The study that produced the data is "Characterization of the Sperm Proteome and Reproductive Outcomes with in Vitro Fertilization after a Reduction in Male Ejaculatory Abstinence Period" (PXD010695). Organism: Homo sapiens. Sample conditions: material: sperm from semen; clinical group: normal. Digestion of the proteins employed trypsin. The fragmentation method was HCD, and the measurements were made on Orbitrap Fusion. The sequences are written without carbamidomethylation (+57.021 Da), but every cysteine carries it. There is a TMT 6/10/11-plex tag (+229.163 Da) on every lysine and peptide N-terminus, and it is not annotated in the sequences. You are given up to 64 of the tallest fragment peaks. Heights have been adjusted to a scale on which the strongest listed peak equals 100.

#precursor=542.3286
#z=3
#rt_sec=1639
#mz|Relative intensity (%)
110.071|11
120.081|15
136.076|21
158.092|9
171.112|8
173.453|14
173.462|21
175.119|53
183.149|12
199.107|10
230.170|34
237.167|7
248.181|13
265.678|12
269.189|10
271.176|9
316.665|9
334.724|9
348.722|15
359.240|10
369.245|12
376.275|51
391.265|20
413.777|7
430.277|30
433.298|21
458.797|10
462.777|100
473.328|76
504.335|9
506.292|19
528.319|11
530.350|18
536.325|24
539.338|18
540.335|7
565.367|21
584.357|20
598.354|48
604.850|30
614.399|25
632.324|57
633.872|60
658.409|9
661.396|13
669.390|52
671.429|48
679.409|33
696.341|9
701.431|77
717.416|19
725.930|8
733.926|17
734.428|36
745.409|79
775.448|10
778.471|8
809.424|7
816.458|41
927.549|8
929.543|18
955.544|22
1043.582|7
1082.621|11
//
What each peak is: 158.092 y1-NH3; 175.119 y1; 230.170 tag ion; 271.176 y2-NH3; 348.722 b4^2; 359.240 y3; 430.277 y4; 462.777 b6^2; 506.292 b7^2; 536.325 p-H2O^3; 565.367 b3-NH3; 598.354 b9^2; 614.399 y6; 633.872 b10^2; 669.390 b11^2; 679.409 b4-NH3; 701.431 y7; 717.416 b12-NH3^2; 725.930 b12^2; 816.458 y8; 929.543 y9; 1043.582 y10; 1082.621 b8
Proposed peptide: RPVNLDSALAALR (confidence 0.99)
Chemical formula: C68[13C]4H126N21[15N]O20
Theoretical neutral mass: 1623.9623 Da
Precursor error: +1.0 ppm
Share of listed intensity explained: 47%
Cleavages seen: 10 of 12
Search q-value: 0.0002
Taxon: Homo sapiens